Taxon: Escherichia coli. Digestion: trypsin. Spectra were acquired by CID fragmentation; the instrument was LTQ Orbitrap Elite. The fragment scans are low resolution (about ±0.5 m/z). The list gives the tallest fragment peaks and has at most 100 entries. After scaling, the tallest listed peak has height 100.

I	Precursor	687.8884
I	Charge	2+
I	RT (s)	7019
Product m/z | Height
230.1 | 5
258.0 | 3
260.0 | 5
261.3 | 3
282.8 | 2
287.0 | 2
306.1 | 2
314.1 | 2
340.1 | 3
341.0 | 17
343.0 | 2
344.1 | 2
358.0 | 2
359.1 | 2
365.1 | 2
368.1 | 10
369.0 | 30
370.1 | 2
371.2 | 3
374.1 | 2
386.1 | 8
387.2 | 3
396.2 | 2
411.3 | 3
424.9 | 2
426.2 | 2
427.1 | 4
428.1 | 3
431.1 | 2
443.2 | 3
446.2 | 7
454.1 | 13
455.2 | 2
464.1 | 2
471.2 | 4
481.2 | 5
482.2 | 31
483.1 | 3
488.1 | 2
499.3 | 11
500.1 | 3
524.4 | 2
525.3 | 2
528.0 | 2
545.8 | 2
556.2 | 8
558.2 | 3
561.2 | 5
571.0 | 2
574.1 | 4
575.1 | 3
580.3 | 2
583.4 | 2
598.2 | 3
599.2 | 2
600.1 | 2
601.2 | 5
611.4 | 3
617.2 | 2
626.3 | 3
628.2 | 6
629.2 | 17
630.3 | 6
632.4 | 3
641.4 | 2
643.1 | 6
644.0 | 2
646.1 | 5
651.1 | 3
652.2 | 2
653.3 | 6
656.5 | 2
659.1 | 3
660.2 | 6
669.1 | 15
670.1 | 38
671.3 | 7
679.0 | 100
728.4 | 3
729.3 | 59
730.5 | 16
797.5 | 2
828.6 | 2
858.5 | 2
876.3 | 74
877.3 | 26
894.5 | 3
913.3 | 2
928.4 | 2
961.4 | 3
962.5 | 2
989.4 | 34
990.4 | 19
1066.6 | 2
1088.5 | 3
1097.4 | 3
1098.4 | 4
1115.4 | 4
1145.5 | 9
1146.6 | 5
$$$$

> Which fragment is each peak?
260.0 y2 +KL | 359.1 y3 +V | 446.2 y4 +S | 561.2 y5 +D | 729.3 y7 +PA | 876.3 y8 +F | 989.4 y9 +I | 1088.5 y10 +V | 1145.5 y11 +G | 230.1 b2 +QT | 287.0 b3 +G | 386.1 b4 +V | 499.3 b5 +I | 1115.4 b11 | 341.0 y3-H2O | 368.1 b4-H2O | 369.0 b4-NH3 | 481.2 b5-H2O | 482.2 b5-NH3 | 628.2 b6-H2O | 629.2 b6-NH3 | 1097.4 b11-H2O | 1098.4 b11-NH3 | 358.0 a4 | 471.2 a5 | 679.0 prec-H2O++ | 370.1 b4-NH3 13C | 483.1 b5-NH3 13C | 500.1 b5 13C | 630.3 b6-NH3 13C | 877.3 y8 13C | 990.4 y9 13C | 1146.6 y11 13C

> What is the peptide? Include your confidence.
QTGVIFPADSVKL
Reliability: secure, 99%